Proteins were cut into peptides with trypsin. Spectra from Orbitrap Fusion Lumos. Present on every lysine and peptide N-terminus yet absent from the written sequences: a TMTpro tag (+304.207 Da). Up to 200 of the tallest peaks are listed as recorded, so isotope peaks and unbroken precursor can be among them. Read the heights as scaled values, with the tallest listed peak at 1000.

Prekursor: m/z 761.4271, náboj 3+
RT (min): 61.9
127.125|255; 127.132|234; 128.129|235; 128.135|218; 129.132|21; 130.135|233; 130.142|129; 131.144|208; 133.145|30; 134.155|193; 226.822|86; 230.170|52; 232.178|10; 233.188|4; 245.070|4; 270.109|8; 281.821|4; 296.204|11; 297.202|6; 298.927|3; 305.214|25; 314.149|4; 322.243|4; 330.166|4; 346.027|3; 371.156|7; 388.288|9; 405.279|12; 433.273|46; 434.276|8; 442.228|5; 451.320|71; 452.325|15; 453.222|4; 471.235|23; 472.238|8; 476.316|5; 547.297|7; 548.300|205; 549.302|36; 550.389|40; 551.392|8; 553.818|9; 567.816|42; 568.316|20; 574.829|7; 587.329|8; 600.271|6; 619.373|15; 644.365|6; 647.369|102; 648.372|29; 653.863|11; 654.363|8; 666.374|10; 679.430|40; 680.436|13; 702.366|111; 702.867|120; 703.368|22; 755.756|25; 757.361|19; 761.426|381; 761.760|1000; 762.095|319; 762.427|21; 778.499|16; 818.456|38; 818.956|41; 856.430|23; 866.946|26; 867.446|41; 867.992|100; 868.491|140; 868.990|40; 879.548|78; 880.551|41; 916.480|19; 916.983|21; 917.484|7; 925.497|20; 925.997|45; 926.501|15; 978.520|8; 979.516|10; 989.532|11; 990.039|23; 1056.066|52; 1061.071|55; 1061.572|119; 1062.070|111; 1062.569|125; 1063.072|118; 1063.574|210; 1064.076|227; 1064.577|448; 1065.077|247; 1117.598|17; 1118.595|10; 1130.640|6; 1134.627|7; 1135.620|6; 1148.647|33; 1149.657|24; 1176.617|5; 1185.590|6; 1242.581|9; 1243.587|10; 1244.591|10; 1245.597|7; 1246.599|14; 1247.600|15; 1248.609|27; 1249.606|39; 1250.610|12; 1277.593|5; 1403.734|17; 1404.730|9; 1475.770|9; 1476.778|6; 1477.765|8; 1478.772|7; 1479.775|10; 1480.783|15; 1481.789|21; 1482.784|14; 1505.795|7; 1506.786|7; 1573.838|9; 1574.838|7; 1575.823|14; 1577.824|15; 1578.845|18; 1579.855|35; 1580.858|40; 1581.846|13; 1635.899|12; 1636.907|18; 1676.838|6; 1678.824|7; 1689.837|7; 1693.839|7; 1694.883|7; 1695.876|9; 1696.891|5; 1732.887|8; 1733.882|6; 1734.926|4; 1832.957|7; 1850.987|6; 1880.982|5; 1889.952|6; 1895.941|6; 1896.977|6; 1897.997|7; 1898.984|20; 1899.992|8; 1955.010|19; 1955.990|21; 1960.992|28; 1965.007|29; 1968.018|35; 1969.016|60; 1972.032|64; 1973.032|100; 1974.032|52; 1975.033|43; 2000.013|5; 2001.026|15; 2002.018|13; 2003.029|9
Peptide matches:
1. QDVPSFRPGDTVEVK (99%)
PTMs: only the fixed ones
Formula: C89[13C]14H166N22[15N]4O31
Precursor mass error: +1.4 ppm
Intensity explained: 63%
Cleavages seen: 10 of 14
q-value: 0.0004
Observed mass: 2281.259 Da
Marked peaks: 127.125 = reporter | 127.132 = reporter | 128.129 = reporter | 128.135 = reporter | 129.132 = reporter | 130.135 = reporter | 130.142 = reporter | 131.144 = reporter | 133.145 = reporter | 134.155 = reporter | 270.109 = internal PGD | 305.214 = intact tag | 330.166 = internal TVE | 371.156 = internal PGDT | 405.279 = a1+ | 433.273 = b1+ | 434.276 = b1+ iso1 | 451.320 = y1+ | 452.325 = y1+ iso1 | 548.300 = b2+ | 549.302 = b2+ iso1 | 550.389 = y2+ | 551.392 = y2+ iso1 | 567.816 = b7++ | 568.316 = b7++ iso1 | 574.829 = y8++ | 619.373 = a3+ | 644.365 = y9-NH3++ | 647.369 = b3+ | 648.372 = b3+ iso1 | 679.430 = y3+ | 680.436 = y3+ iso1 | 702.366 = b10++ | 702.867 = b10++ iso1 | 703.368 = b10++ iso2 | 755.756 = precursor-NH3+++ | 761.426 = precursor+++ | 761.760 = precursor+++ iso1 | 762.095 = precursor+++ iso2 | 762.427 = precursor+++ iso3 | 778.499 = y4+ | 818.456 = y12++ | 818.956 = y12++ iso1 | 866.946 = b13++ | 867.446 = b13++ iso1 | 867.992 = y13++ | 868.491 = y13++ iso1 | 868.990 = y13++ iso2 | 879.548 = y5+ | 880.551 = y5+ iso1 | 916.480 = b14++ | 916.983 = b14++ iso1 | 917.484 = b14++ iso2 | 925.497 = y14++ | 978.520 = b6+ | 979.516 = b6+ iso1 | 1117.598 = b7-NH3+ | 1118.595 = b7-NH3+ iso1 | 1130.640 = y8-H2O+ | 1134.627 = b7+ | 1135.620 = b7+ iso1 | 1148.647 = y8+ | 1149.657 = y8+ iso1 | 1403.734 = b10+ | 1404.730 = b10+ iso1 | 1635.899 = y12+ | 1636.907 = y12+ iso1 | 1732.887 = b13+ | 1733.882 = b13+ iso1 | 1832.957 = y14-NH3+